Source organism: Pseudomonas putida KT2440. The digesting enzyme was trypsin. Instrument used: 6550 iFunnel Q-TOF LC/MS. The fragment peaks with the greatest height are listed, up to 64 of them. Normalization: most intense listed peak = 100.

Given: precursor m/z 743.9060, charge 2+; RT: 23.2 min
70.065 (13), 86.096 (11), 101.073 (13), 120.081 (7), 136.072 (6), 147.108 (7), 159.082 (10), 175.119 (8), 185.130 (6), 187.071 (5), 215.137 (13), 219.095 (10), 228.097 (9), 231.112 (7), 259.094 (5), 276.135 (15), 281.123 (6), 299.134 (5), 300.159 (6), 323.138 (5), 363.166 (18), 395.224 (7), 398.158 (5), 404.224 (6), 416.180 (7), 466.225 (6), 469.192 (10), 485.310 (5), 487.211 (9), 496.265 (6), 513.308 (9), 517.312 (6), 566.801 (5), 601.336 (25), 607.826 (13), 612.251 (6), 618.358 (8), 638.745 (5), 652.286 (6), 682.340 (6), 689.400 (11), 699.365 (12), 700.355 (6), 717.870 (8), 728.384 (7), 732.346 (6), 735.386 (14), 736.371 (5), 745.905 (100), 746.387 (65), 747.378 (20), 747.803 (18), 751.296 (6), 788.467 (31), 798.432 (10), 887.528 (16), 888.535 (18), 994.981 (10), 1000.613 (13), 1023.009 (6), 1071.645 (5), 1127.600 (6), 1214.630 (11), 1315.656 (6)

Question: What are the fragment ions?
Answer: immonium L/I at 86.096; y1 at 175.119; b2 at 187.071; y4 at 404.224; b4 at 416.180; b5 at 487.211; y5 at 517.312; y6-NH3 at 601.336; y6 at 618.358; b7-NH3 at 682.340; y7 at 689.400; b7 at 699.365; y8 at 788.467; b8 at 798.432; y9 at 887.528; y9 M+1 at 888.535; y10 at 1000.613; y11 at 1071.645

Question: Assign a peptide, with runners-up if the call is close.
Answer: GETQALVVATLGTAR, secure

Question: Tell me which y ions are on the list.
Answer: y1, y4, y5, y6, y7, y8, y9, y10 and y11.